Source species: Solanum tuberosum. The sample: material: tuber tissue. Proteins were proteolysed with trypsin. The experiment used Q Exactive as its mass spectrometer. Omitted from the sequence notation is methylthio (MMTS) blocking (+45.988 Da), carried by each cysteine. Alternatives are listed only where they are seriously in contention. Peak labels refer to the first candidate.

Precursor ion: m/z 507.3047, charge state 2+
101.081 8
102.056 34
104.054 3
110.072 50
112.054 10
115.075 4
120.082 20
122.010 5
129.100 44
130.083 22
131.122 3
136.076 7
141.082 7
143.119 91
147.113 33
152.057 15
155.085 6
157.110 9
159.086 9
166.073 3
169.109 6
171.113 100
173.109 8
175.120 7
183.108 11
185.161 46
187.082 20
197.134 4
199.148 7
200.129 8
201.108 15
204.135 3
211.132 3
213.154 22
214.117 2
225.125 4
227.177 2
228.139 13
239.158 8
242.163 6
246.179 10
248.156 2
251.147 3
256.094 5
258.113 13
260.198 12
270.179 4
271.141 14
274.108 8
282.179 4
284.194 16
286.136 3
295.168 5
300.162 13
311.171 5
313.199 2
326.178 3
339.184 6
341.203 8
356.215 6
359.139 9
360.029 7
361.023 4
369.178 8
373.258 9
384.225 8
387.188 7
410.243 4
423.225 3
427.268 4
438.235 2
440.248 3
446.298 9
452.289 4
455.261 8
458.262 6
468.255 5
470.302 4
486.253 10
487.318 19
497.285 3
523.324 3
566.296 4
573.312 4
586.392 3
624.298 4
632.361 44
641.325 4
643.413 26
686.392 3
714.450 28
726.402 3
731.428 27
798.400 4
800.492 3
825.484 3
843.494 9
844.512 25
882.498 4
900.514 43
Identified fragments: [(102.056, "immonium E"), (143.119, "a2"), (147.113, "y1"), (171.113, "b2"), (260.198, "y2"), (271.141, "int(GVN)"), (384.225, "int(GVNL)"), (470.302, "y4-NH3"), (487.318, "y4"), (586.392, "y5"), (624.298, "b7-NH3"), (641.325, "b7"), (643.413, "y6"), (714.450, "y7"), (825.484, "y8-H2O"), (843.494, "y8"), (882.498, "y9-H2O"), (900.514, "y9")]
Best hit: LGEAGVNLLK
Probability correct: 0.99
Modified residues: none
Theoretical neutral mass: 1012.5917 Da
Precursor error: +3.1 ppm
Matched intensity: 37%
Protein: D-3-phosphoglycerate dehydrogenase (KY290_003623, A0ABQ7WTX7)
Observed mass: 1012.595 Da
Residues the ladder does not order: none